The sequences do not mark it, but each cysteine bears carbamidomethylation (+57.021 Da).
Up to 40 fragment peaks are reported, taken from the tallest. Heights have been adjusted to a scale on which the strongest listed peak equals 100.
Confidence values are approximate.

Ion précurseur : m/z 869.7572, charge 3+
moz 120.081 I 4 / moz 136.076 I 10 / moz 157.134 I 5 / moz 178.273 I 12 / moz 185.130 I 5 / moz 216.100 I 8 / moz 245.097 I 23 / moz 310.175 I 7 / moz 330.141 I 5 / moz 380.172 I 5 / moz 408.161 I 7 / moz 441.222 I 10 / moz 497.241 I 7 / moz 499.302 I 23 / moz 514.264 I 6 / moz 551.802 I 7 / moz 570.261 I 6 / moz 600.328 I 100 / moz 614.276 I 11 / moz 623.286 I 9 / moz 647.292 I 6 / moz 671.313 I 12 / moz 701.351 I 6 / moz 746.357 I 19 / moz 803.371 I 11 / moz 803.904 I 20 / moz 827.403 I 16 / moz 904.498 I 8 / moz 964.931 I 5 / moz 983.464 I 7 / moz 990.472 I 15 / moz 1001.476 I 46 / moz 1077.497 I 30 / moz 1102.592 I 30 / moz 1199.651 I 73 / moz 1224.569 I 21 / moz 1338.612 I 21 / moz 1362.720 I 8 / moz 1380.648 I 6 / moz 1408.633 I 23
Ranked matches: {"M[Oxidation]LDRDVGPTPM[Oxidation]YPPTYLEPGIGR": "90%"}
PTMs: oxidation on M1 and oxidation on M11
Formula: C115H179N29O36S2
Cleavages seen: 10 of 22
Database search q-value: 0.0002
From protein: LIM domain-binding protein 1 (LDB1, Q86U70)
Protein positions: 37-59
Organism: Homo sapiens
Observed mass: 2606.250 Da
Residues whose order the peaks leave open: M1-D5, P8-T9, P10-M11, P14-T15, Y16-L17, P19-R23
Labelled peaks:
  136.076 immonium Y
  245.097 int PM[Oxidation]
  408.161 int PM[Oxidation]Y
  499.302 y5+
  551.802 y10++
  600.328 y11++
  614.276 b11-H2O++
  623.286 b11++
  647.292 b5+
  701.351 int PPTYLE
  746.357 b6+
  803.371 b7+
  803.904 y14++
  904.498 y8+
  983.464 b9-H2O+
  990.472 b17++
  1001.476 b9+
  1102.592 y10+
  1199.651 y11+
  1362.720 y12+
  1408.633 b12+

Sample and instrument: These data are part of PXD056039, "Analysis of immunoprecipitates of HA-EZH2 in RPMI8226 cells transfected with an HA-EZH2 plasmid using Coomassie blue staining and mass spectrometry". This sample is of Homo sapiens origin. The sample: strain: RPMI8226; material: myeloma cell line immunoprecipitate; genotype: transfected with HA-EZH2 plasmid; treatment: anti-HA immunoprecipitation (bait HA-EZH2); extract: anti-HA immunoprecipitate, SDS-PAGE gel band, trypsin digest. Proteolysis: trypsin. Fragmentation: HCD; instrument: LTQ Orbitrap.